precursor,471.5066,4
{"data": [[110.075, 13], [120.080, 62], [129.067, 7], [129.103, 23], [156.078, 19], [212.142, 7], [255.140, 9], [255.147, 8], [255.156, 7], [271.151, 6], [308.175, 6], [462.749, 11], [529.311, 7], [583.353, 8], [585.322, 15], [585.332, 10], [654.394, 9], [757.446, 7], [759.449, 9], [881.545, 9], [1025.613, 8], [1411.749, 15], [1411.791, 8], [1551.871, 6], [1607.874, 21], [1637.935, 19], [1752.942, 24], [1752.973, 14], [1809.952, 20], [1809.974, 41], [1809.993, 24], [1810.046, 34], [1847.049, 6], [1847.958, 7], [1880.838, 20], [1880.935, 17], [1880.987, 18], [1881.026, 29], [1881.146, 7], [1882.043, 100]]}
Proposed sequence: FQLRDKYMFATKVVH
Match confidence: 90%
Mods: none
Molecular formula: C88H135N23O21S
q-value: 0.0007
Precursor neutral mass: 1881.997 Da
Order not shown by the fragments: F1-Q2, L3-F9, T11-V13
Assignments:
  120.080 F immonium
  156.078 y1
  255.147 y2
  583.353 y5
  654.394 y6
  1607.874 y13
Likely co-fragmented peptide: AGDDAPRAVFPSIVGRPR (4+), giving b2 129.067, y8 881.545, y15 1637.935, y16 1752.942, y17 1809.974

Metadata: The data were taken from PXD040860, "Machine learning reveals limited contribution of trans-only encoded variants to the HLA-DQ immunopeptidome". Sample: Homo sapiens. Proteolytic digestion was not part of the sample preparation. MS instrument: TripleTOF 5600.